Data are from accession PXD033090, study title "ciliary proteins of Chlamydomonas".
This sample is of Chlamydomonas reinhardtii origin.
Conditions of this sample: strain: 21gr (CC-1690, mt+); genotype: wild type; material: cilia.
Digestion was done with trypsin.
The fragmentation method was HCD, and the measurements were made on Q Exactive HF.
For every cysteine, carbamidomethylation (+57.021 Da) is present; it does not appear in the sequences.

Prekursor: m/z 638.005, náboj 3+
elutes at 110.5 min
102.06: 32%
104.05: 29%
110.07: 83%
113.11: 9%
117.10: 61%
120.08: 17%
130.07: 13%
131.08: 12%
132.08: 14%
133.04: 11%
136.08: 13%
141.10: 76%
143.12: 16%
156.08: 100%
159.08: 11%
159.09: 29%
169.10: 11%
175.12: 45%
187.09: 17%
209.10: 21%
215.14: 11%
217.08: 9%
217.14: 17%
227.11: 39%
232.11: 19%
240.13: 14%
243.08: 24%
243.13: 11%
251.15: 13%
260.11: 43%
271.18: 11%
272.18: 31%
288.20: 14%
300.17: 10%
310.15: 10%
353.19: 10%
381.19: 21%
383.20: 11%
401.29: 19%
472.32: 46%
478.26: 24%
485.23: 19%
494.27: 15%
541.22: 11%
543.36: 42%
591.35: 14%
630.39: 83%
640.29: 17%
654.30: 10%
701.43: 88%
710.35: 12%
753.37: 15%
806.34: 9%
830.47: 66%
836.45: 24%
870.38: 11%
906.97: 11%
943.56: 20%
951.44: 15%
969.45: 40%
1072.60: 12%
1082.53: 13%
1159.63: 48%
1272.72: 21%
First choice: VCATAHLSEIEASAALLR
How sure: almost certain
Also possible: none
Monoisotopic mass: 1910.9884 Da; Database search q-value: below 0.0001; Measured neutral mass: 1910.993 Da
Fragment assignments:
* 102.06 = imm E
* 110.07 = imm H
* 131.08 = AS-CO internal
* 133.04 = imm C(cam)
* 159.08 = AS internal
* 175.12 = y1+
* 209.10 = AH internal
* 215.14 = EI-CO internal
* 217.08 = SE internal
* 232.11 = a2+
* 243.13 = EI internal
* 251.15 = HL internal
* 260.11 = b2+
* 271.18 = y2-NH3+
* 288.20 = y2+
* 310.15 = TAH internal
* 381.19 = ATAH internal
* 401.29 = y3+
* 472.32 = y4+
* 485.23 = b9++
* 543.36 = y5+
* 630.39 = y6+
* 640.29 = b6+
* 701.43 = y7+
* 753.37 = b7+
* 830.47 = y8+
* 906.97 = y17++
* 943.56 = y9+
* 951.44 = b9-H2O+
* 969.45 = b9+
* 1072.60 = y10+
* 1082.53 = b10+
* 1159.63 = y11+
* 1272.72 = y12+